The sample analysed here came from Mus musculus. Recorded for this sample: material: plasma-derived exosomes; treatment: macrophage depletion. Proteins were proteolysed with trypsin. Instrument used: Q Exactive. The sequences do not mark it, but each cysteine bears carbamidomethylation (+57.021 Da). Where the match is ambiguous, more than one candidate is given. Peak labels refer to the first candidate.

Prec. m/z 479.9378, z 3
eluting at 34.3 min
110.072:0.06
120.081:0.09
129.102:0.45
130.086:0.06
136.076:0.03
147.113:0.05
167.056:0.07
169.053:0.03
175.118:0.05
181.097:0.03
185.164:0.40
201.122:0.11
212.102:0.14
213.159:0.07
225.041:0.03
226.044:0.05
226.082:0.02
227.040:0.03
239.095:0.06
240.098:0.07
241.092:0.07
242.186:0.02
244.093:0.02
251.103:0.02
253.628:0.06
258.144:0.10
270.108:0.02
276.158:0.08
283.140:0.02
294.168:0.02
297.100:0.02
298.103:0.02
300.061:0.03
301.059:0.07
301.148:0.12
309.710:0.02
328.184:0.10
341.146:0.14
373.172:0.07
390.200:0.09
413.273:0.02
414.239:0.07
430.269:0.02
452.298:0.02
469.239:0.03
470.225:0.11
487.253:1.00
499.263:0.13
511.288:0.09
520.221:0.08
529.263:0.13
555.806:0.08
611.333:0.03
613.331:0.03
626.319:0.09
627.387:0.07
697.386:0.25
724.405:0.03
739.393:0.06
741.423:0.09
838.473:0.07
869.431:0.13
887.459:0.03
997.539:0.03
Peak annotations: {"147.113": "y1 +K", "276.158": "y2 +E", "390.200": "y3 +N", "487.253": "y4 +P", "697.386": "y6 +PI", "869.431": "y8 +GD", "997.539": "y9 +K", "499.263": "y9++", "555.806": "y10++ +I", "613.331": "y11++ +D", "213.159": "b2 +LV", "328.184": "b3 +D", "741.423": "b7", "838.473": "b8 +P", "129.102": "y1-H2O", "130.086": "y1-NH3", "258.144": "y2-H2O", "373.172": "y3-NH3", "469.239": "y4-H2O", "470.225": "y4-NH3", "185.164": "a2", "212.102": "internal PN", "226.082": "internal NE-H2O", "242.186": "internal IK", "244.093": "internal NE", "270.108": "internal GDP", "341.146": "internal PNE", "414.239": "internal DIKG"}
Best match: LVDIKGDPIPNEK
Posterior probability: 99%
Molecular formula: C64H108N16O21
Precursor mass error: +2.8 ppm
Cleavages seen: 10 of 12
Stretches of unproven order: L1-V2, G6-D7